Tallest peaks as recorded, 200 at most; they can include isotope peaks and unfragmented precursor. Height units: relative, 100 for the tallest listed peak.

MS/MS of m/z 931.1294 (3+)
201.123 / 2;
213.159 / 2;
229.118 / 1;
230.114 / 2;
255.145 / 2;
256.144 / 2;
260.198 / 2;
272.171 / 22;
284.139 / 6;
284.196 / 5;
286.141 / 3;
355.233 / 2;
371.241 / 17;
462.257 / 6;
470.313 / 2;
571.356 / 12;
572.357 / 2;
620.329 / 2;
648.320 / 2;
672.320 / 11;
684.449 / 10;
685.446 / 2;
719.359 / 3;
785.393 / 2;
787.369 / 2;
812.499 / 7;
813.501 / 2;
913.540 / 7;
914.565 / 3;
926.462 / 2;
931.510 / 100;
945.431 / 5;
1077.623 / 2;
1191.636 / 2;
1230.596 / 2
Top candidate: GTTPWLAESLEWNDDYTQLTVVPR
ID confidence: fairly confident, 90%
Modified residues: none
Precursor error: +5.8 ppm
Share of listed intensity explained: 34%
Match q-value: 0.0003
Observed mass: 2790.366 Da
Stretches of unproven order: G1-D14, D15-Y16, Q18-L19, P23-R24
Assigned peaks: 272.171 -> y2; 371.241 -> y3; 470.313 -> y4; 571.356 -> y5; 812.499 -> y7; 913.540 -> y8; 1191.636 -> y10; 255.145 -> y2-NH3; 201.123 -> int. SL; 230.114 -> int. TQ; 256.144 -> int. PW-CO; 284.139 -> int. PW; 572.357 -> y5 M+1; 813.501 -> y7 M+1

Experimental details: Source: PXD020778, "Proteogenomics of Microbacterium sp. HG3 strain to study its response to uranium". The sample was prepared from Microbacterium sp. Sample details: strain: HG3. Enzyme used for proteolysis: trypsin. Source instrument: Q Exactive HF.